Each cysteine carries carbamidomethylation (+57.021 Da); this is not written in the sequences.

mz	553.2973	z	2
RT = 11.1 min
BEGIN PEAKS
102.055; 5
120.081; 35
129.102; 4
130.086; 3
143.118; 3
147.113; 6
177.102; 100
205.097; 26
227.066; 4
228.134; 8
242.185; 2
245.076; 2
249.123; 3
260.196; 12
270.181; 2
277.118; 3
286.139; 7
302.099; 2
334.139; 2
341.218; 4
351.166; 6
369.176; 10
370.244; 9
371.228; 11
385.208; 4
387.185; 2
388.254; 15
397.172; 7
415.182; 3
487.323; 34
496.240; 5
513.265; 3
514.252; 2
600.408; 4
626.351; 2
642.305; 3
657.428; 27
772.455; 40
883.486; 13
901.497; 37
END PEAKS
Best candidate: GFEDGIVQLK
How sure: confident, 99%
PTMs: none
Precursor error: -1.3 ppm
Explained intensity: 91%
Bonds covered: 8 of 9
Neutral mass: 1104.580 Da
Order taken from the database: G1-F2
Ion assignments:
* 147.113 = y1
* 260.196 = y2
* 388.254 = y3
* 487.323 = y4
* 600.408 = y5
* 657.428 = y6
* 772.455 = y7
* 901.497 = y8
* 205.097 = b2
* 334.139 = b3
* 129.102 = y1-H2O
* 130.086 = y1-NH3
* 242.185 = y2-H2O
* 370.244 = y3-H2O
* 371.228 = y3-NH3
* 883.486 = y8-H2O
* 177.102 = a2
* 227.066 = ED-H2O internal
* 228.134 = VQ internal
* 245.076 = ED internal
* 249.123 = FE-CO internal
* 270.181 = GIV internal
* 277.118 = FE internal
* 286.139 = DGI internal
* 302.099 = EDG internal
* 341.218 = IVQ internal
* 385.208 = DGIV internal
* 415.182 = EDGI internal
* 102.055 = imm E
* 120.081 = imm F

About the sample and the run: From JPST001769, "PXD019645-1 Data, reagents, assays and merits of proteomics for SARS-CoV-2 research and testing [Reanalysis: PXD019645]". Protease: trypsin. The mass spectrometer was Orbitrap Fusion Lumos.